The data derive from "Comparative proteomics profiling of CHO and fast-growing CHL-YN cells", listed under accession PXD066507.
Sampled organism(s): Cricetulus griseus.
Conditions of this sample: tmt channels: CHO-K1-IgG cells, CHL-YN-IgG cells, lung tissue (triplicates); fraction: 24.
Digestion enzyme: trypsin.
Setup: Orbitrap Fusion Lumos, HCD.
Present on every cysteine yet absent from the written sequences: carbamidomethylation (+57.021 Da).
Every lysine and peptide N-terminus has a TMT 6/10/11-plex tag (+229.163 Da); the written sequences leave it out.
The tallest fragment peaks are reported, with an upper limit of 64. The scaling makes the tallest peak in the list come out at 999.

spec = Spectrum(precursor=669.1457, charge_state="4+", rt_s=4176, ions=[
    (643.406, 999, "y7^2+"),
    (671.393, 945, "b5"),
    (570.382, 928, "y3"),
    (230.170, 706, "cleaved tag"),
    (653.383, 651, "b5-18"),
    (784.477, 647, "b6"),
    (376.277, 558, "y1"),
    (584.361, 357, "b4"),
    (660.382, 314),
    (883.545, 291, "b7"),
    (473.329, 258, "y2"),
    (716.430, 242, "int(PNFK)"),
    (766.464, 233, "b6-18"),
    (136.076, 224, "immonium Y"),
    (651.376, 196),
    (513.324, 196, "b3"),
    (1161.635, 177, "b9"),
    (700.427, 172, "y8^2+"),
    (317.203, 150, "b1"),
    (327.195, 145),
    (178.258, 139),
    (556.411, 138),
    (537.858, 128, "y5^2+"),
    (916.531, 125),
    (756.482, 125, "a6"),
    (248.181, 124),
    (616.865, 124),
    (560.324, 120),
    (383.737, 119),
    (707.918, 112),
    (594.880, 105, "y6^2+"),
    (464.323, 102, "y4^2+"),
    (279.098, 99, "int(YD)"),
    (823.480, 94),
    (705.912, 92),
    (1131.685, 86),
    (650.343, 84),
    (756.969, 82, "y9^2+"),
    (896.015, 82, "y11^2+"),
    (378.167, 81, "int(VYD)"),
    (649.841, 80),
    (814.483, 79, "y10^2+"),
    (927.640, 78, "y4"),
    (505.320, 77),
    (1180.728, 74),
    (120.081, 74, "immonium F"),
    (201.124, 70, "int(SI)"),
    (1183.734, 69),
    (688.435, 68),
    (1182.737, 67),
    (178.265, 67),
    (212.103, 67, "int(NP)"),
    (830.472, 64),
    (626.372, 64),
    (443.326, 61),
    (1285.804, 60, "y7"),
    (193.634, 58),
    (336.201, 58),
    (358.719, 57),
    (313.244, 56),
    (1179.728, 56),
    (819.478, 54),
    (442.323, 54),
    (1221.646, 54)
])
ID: SPVASIVYDLNPNFKPPK
Certainty: 99%
Modified residues: only the fixed ones | Monoisotopic mass: 2672.5510 Da | Error: +1.0 ppm | Explained intensity: 74%